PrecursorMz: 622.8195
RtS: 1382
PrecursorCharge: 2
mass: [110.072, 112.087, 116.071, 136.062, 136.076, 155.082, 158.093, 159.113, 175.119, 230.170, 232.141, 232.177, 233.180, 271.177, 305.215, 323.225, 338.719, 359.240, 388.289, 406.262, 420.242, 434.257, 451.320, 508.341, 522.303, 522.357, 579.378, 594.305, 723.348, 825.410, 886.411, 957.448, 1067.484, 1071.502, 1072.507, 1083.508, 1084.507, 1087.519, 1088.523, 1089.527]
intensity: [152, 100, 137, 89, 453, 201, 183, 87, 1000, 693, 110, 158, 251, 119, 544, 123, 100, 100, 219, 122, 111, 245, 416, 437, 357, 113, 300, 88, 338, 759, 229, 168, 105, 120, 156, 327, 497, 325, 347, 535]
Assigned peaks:
- 175.119: y1 +R
- 359.240: y3 +AI
- 522.303: y4 +Y
- 825.410: y7 +SSE
- 420.242: b1 +[+304.2071]-D
- 594.305: b3 +SS
- 723.348: b4 +E
- 886.411: b5 +Y
- 957.448: b6 +A
- 158.093: y1-NH3
- 271.177: y2-NH3
- 112.087: immonium R-NH3
- 136.076: immonium Y
- 305.215: intact tag
Interpretation: [+304.2071]-DSSEYAIR (0.99)
Modifications: a TMTpro tag on the N-terminus; Formula: C47[13C]7H86N12[15N]2O19; Theoretical neutral mass: 1243.6369 Da; Mass error: -10.0 ppm; Explained intensity: 42%; Cleavages seen: 6 of 7; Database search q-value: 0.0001; Protein: Coatomer subunit beta' (COPB2, P35606); Precursor neutral mass: 1243.624 Da; Cleavage: one end was not made by the enzyme; Order taken from the database: none

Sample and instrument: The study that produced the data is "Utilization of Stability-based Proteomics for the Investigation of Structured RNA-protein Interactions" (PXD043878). The sample material stems from Homo sapiens. Sample details: strain: LNCaP; material: nuclear lysate. The enzyme used for digestion was trypsin. Fragmentation by HCD; spectra measured on Orbitrap Exploris 480.